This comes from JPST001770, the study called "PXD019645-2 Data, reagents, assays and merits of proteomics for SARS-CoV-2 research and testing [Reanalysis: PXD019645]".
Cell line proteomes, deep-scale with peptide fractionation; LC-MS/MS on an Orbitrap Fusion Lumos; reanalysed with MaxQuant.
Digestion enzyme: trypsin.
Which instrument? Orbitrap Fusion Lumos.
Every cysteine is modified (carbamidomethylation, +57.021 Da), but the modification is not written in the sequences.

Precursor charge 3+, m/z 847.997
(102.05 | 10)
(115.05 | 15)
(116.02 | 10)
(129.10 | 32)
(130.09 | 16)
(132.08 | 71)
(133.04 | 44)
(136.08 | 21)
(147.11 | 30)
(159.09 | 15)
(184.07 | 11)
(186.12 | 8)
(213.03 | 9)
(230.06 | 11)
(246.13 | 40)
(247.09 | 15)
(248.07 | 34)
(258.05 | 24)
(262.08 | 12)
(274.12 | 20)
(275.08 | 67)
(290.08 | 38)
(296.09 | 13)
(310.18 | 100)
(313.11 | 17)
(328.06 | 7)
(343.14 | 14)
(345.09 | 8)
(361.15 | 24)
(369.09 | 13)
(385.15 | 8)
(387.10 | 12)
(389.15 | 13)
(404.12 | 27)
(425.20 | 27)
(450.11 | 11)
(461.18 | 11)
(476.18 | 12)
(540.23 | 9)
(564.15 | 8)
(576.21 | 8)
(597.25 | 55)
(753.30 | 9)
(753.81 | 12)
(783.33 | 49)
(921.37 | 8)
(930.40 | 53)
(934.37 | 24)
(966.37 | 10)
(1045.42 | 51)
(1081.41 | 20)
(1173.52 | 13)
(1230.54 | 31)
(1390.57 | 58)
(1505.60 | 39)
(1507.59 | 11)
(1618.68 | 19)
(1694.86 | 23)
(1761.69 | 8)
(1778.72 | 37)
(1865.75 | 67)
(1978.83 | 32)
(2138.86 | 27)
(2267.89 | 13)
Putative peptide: NCECLSCIDCGKDFWGDDYK (confidence 99%)
Modifications: only the fixed ones | Calculated monoisotopic mass: 2540.9705 Da | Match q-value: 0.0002
Explained peaks:
(102.05 | 10) imm. E
(115.05 | 15) unassigned
(116.02 | 10) unassigned
(129.10 | 32) y1-H2O
(130.09 | 16) y1-NH3
(132.08 | 71) unassigned
(133.04 | 44) imm. C(cam)
(136.08 | 21) imm. Y
(147.11 | 30) y1
(159.09 | 15) imm. W
(184.07 | 11) unassigned
(186.12 | 8) internal GK
(213.03 | 9) unassigned
(230.06 | 11) internal SC-H2O
(246.13 | 40) internal CL-CO
(247.09 | 15) a2
(248.07 | 34) internal SC
(258.05 | 24) b2-NH3
(262.08 | 12) internal CE-CO
(274.12 | 20) internal CL
(275.08 | 67) b2
(290.08 | 38) internal CE
(296.09 | 13) unassigned
(310.18 | 100) y2
(313.11 | 17) unassigned
(328.06 | 7) unassigned
(343.14 | 14) internal CLS-H2O
(345.09 | 8) unassigned
(361.15 | 24) internal CLS
(369.09 | 13) unassigned
(385.15 | 8) unassigned
(387.10 | 12) b3-NH3
(389.15 | 13) internal CID
(404.12 | 27) b3
(425.20 | 27) y3
(450.11 | 11) internal CEC
(461.18 | 11) internal DCGK
(476.18 | 12) internal SCID
(540.23 | 9) y4
(564.15 | 8) b4
(576.21 | 8) unassigned
(597.25 | 55) y5
(753.30 | 9) y12++
(753.81 | 12) y12++ iso1
(783.33 | 49) y6
(921.37 | 8) unassigned
(930.40 | 53) y7
(934.37 | 24) unassigned
(966.37 | 10) unassigned
(1045.42 | 51) y8
(1081.41 | 20) unassigned
(1173.52 | 13) y9
(1230.54 | 31) y10
(1390.57 | 58) y11
(1505.60 | 39) y12
(1507.59 | 11) unassigned
(1618.68 | 19) y13
(1694.86 | 23) unassigned
(1761.69 | 8) y14-NH3
(1778.72 | 37) y14
(1865.75 | 67) y15
(1978.83 | 32) y16
(2138.86 | 27) y17
(2267.89 | 13) y18